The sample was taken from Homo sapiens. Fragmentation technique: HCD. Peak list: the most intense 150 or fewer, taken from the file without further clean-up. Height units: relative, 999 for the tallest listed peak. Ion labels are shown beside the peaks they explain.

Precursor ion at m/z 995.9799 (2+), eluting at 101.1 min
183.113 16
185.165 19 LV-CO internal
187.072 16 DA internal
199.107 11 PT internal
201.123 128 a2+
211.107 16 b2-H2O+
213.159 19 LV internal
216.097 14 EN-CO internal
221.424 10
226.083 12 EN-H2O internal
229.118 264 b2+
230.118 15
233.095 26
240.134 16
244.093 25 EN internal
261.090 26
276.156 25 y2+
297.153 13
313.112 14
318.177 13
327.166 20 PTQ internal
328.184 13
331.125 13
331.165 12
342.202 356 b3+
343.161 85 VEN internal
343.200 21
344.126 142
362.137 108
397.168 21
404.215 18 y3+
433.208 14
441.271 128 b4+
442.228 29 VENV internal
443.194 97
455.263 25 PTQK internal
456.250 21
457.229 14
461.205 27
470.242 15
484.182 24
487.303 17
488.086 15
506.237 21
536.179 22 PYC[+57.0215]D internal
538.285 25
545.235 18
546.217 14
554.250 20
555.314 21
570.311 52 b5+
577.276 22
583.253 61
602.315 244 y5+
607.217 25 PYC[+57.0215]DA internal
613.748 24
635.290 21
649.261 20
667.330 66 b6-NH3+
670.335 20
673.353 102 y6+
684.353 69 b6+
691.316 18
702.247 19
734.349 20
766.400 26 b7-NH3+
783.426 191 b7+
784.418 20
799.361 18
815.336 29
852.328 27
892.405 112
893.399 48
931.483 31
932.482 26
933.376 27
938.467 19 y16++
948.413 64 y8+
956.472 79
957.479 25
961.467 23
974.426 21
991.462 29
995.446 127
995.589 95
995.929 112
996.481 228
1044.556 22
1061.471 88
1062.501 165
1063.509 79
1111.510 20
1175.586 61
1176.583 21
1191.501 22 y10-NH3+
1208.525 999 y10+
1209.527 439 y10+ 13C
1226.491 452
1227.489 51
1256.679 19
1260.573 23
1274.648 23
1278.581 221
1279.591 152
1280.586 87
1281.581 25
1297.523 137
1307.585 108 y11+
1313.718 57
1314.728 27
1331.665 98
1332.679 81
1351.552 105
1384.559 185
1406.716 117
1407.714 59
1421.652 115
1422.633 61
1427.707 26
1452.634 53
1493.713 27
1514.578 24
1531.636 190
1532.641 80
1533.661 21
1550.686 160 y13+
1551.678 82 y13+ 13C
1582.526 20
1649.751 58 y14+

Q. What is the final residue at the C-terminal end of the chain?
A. The residue is glutamine (Q).

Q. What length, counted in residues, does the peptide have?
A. Residue count: 17.

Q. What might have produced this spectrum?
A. DLLVENVPYC[+57.0215]DAPTQKQ[+0.9840] (very strong, 98%)

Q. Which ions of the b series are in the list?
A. b2, b3, b4, b5, b6 and b7.

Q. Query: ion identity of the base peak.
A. m/z 1208.525: y10+, the last 10 residues (PYCDAPTQKQ), charge 1+.

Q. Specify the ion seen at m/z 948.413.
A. m/z 948.413, ion y8+, the last 8 residues (CDAPTQKQ), charge 1+.

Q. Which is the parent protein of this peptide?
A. Complex III assembly factor LYRM7 (LYRM7, Q5U5X0), residues 88 to 104.